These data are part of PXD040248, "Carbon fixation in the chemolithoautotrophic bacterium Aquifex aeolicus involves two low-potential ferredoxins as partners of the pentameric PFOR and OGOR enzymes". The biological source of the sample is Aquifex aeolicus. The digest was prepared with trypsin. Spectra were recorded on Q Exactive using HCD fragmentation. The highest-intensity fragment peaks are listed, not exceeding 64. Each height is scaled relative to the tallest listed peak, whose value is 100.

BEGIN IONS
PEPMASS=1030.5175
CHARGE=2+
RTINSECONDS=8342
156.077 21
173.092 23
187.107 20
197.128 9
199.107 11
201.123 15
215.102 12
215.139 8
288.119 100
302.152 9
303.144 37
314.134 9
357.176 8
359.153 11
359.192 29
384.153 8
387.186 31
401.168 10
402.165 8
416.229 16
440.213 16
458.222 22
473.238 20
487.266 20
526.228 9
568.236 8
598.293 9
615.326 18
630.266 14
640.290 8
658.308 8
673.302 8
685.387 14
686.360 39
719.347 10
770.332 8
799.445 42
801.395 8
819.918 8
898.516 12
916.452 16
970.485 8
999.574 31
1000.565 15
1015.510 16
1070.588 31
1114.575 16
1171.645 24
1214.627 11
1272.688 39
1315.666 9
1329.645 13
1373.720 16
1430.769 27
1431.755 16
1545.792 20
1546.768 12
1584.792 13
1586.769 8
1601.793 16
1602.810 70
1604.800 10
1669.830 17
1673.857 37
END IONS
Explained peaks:
y1 156.077
b2 173.092
DV-CO internal 187.107
TV internal 201.123
DV internal 215.102
b3 288.119
y2 303.144
ADVA internal 357.176
a4 359.192
b4 387.186
y3 416.229
b5-H2O 440.213
b5 458.222
y4 487.266
y5-NH3 598.293
y5 615.326
b7 630.266
y6 686.360
b9-H2O 770.332
y7 799.445
y8 898.516
y9 999.574
y10 1070.588
y11 1171.645
y12 1272.688
y13 1373.720
y14 1430.769
y15 1545.792
y16-H2O 1584.792
y16 1602.810
y17 1673.857
Match: TADVAGDGTTTATVLAQAIFH (very strong, 99%)
PTMs: none | Intensity explained: 69% | Bond coverage: 19 of 20 | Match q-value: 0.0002 | Protein: Chaperonin GroEL (groEL, O67943) | Residues: 81-101 | Precursor neutral mass: 2059.020 Da | Residues the ladder does not order: T1-A2